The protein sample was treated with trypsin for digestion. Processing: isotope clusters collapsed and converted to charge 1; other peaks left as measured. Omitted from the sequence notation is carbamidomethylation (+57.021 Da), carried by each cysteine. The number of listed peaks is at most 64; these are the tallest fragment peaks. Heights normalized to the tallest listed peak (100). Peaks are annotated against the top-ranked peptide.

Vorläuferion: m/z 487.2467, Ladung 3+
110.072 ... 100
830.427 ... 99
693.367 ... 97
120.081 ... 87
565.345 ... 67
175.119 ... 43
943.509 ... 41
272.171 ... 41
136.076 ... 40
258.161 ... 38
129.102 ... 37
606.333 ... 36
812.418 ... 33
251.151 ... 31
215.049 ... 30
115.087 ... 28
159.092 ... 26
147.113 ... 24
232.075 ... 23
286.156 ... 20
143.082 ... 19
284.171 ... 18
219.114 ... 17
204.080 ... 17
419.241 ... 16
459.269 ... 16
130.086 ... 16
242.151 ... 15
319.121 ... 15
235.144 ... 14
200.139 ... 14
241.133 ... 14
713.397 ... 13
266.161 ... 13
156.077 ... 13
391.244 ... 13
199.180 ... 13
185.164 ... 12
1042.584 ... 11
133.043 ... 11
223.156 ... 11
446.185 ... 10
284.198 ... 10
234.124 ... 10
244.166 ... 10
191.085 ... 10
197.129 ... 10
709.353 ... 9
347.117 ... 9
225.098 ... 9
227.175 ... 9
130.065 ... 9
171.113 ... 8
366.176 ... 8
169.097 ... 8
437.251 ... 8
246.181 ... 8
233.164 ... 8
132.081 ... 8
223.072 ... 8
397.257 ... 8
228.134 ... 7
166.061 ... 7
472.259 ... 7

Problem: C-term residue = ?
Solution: It is arginine (R).

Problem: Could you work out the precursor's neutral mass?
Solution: 1458.718 Da, i.e. (m/z − 1.00728) × 3.

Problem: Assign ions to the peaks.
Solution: 175.119 = y1, 459.269 = y4, 606.333 = y5, 693.367 = y6, 830.427 = y7, 943.509 = y8, 472.259 = y8++, 1042.584 = y9, 232.075 = b2, 812.418 = y7-H2O, 204.080 = a2, 200.139 = int NI-CO, 223.156 = int LH-CO, 225.098 = int HS, 228.134 = int NI, 251.151 = int LH, 258.161 = int WV-CO, 286.156 = int WV, 319.121 = int CW-CO, 347.117 = int CW, 437.251 = int VLHS, 446.185 = int CWV, 110.072 = immonium H, 120.081 = immonium F, 133.043 = immonium C(cam), 159.092 = immonium W

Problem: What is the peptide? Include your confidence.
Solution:
* ACWVLHSFGNIR 99%

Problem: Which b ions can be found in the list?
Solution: b2.

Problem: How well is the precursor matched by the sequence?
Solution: -0.5 ppm, based on a calculated m/z of 487.2470.